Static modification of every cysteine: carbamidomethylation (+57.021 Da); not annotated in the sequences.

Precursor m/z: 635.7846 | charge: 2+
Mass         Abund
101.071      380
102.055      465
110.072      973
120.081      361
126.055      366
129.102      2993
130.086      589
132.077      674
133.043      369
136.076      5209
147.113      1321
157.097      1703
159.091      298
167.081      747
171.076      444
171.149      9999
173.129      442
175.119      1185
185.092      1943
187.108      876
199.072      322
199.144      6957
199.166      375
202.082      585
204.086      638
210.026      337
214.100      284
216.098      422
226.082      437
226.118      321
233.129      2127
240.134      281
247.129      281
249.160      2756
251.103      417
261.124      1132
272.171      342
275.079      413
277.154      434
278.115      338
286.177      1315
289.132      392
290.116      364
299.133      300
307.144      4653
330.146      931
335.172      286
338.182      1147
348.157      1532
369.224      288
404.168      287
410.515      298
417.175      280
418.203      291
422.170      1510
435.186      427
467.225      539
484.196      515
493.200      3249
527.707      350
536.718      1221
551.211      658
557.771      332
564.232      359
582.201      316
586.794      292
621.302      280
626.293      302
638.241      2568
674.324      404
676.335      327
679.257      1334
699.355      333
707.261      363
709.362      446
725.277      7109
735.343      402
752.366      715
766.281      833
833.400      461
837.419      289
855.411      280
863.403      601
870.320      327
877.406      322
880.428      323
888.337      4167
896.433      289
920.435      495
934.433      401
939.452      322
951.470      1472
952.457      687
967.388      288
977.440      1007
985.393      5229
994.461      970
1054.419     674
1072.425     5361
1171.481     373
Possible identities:
  VVSPYSSEDCK [99%]
PTMs: only the fixed ones
Precursor mass error: -0.1 ppm
Explained intensity: 73%
Bond coverage: 10 of 10
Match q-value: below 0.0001
Precursor neutral mass: 1269.555 Da
Identified fragments: 102.055 = immonium E | 129.102 = y1-H2O | 130.086 = y1-NH3 | 133.043 = immonium C(cam) | 136.076 = immonium Y | 147.113 = y1 | 157.097 = SP-CO internal | 167.081 = SP-H2O internal | 171.149 = a2 | 185.092 = SP internal | 187.108 = VS internal | 199.144 = b2 | 233.129 = PY-CO internal | 251.103 = YS internal | 261.124 = PY internal | 286.177 = b3 | 289.132 = y2-H2O | 290.116 = y2-NH3 | 307.144 = y2 | 330.146 = SPY-H2O internal | 348.157 = SPY internal | 422.170 = y3 | 435.186 = SPYS internal | 484.196 = y8-H2O(2+) | 493.200 = y8(2+) | 527.707 = y9-H2O(2+) | 536.718 = y9(2+) | 551.211 = y4 | 564.232 = PYSSE internal | 638.241 = y5 | 679.257 = PYSSED internal | 707.261 = y6-H2O | 725.277 = y6 | 870.320 = y7-H2O | 888.337 = y7 | 967.388 = y8-H2O | 985.393 = y8 | 1054.419 = y9-H2O | 1072.425 = y9 | 1171.481 = y10

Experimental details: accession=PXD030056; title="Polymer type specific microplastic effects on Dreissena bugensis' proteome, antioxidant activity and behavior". The analysed material came from Dreissena rostriformis bugensis. Recorded for this sample: material: digestive gland. Digestion of the proteins employed trypsin. The instrument was Q Exactive HF-X.